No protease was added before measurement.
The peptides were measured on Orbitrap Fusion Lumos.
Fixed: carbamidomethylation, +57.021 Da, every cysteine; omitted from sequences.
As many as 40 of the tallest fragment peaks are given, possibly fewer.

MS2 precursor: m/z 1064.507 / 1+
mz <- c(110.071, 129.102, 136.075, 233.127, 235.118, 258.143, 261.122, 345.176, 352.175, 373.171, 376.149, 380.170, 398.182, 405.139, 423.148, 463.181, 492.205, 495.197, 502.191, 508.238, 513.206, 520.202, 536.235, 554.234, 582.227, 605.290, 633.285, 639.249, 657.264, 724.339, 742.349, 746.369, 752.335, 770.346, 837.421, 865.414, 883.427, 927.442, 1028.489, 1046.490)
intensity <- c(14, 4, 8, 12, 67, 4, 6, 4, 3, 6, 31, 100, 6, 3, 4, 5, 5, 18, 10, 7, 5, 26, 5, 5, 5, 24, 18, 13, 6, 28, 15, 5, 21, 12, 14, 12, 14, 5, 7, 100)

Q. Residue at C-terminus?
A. Residue: tyrosine (Y).

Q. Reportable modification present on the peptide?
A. No modification to report.

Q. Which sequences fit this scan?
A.
1) HPYDSGIIY	0.99

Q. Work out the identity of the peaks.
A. 110.071 (imm. H) | 136.075 (imm. Y) | 233.127 (internal-PY-CO) | 235.118 (b(2)) | 258.143 (internal-SGI) | 261.122 (internal-PY) | 373.171 (internal-DSGI) | 376.149 (internal-PYD) | 398.182 (b(3)) | 423.148 (internal-YDSG) | 463.181 (internal-PYDS) | 495.197 (b(4)-H2O) | 513.206 (b(4)) | 520.202 (internal-PYDSG) | 582.227 (b(5)-H2O) | 633.285 (internal-PYDSGI) | 639.249 (b(6)-H2O) | 657.264 (b(6)) | 742.349 (a(7)) | 752.335 (b(7)-H2O) | 770.346 (b(7)) | 865.414 (b(8)-H2O) | 883.427 (b(8)) | 927.442 (y(8)) | 1046.490 (precursor-H2O)